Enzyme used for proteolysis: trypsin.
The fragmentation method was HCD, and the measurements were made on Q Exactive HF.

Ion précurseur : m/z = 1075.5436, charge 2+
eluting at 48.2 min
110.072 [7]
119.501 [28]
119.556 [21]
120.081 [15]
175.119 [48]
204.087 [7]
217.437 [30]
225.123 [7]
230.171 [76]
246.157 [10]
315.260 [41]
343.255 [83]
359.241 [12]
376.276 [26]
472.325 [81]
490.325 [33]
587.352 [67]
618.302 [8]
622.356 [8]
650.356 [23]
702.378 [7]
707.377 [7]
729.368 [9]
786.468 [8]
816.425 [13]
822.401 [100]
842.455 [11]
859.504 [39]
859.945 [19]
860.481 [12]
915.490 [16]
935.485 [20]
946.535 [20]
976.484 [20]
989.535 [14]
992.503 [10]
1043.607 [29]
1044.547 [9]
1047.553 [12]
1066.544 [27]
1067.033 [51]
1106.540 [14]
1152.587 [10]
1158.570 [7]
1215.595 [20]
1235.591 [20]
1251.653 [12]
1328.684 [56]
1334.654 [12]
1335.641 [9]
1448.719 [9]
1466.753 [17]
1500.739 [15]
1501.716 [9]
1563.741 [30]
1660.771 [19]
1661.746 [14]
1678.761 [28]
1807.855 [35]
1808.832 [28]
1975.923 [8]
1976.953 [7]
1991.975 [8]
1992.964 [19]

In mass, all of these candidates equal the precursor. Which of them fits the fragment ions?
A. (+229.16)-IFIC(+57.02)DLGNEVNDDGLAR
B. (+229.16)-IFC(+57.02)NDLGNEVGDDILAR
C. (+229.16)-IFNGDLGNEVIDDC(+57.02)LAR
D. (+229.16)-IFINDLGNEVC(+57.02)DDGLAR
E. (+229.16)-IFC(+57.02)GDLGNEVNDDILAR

E. Matched b and y fragment ions: 7 for A, 17 for B, 8 for C, 7 for D and 28 for E.

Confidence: 99%
Assignments: 175.119 = y1 | 246.157 = y2 | 359.241 = y3 | 472.325 = y4 | 587.352 = y5 | 702.378 = y6 | 816.425 = y7 | 915.490 = y8 | 1044.547 = y9 | 1158.570 = y10 | 1215.595 = y11 | 1328.684 = y12 | 1500.739 = y14 | 1660.771 = y15 | 1807.855 = y16 | 343.255 = b1 | 490.325 = b2 | 650.356 = b3 | 707.377 = b4 | 822.401 = b5 | 935.485 = b6 | 992.503 = b7 | 1106.540 = b8 | 1235.591 = b9 | 1334.654 = b10 | 1448.719 = b11 | 1563.741 = b12 | 1678.761 = b13 | 1661.746 = b13-NH3 | 315.260 = a1 | 622.356 = a3 | 1066.544 = p-H2O++ | 1067.033 = p-NH3++ | 120.081 = immonium F | 230.171 = tag ion